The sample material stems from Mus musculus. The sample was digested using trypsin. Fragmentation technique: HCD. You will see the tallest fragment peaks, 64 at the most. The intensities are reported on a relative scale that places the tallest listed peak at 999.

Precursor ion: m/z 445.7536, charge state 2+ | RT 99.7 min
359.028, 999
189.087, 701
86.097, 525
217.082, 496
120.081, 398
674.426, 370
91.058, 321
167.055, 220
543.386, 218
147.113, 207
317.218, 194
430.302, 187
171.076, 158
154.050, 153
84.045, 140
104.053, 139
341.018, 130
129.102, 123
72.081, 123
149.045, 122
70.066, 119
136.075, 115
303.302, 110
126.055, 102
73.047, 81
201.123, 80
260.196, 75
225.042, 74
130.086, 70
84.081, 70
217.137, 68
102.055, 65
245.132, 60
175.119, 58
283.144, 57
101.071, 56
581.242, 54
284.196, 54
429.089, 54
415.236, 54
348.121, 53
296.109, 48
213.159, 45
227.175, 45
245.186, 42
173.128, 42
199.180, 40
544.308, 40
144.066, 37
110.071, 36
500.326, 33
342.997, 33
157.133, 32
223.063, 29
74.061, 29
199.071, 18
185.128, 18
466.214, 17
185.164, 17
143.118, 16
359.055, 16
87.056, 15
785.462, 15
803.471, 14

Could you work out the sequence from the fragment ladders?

The neutral mass is 889.493 Da for the 2+ precursor at m/z 445.7536.

y fragments, read from the C-terminus, starting with one water and one proton (19.018):
y1 147.113: +128.095 = K
y2 260.196: +113.083 = L/I
y3 317.218: +57.022 = G
y4 430.302: +113.084 = L/I
y5 543.386: +113.084 = L/I
y6 674.426: +131.040 = M
y7 803.471: +129.045 = E
From the final y ion to the full peptide (MH+): 87.03 = S

Take a proton (1.007) as the start and read the b series from the N-terminus:
b2 217.082: +216.075 = perhaps D + T, or E + S (order unknown)
b3 348.121: +131.039 = M

With a calculated mass of 889.494 Da, SEMLLGLK is the matched peptide. Caveat: nothing in these steps tells L from I.

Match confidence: 99%
Fragment matches: 189.087 = a2; 86.097 = imm(L/I); 217.082 = b2; 674.426 = y6; 543.386 = y5; 147.113 = y1; 317.218 = y3; 430.302 = y4; 84.045 = imm(E-18); 104.053 = imm(M); 129.102 = y1-18; 260.196 = y2; 130.086 = y1-17; 84.081 = imm(K-17); 217.137 = ML-28 internal; 102.055 = imm(E); 245.132 = ML internal; 284.196 = LLG internal; 415.236 = MLLG internal; 348.121 = b3; 227.175 = LL internal; 199.180 = LL-28 internal; 199.071 = b2-18; 785.462 = y7-18; 803.471 = y7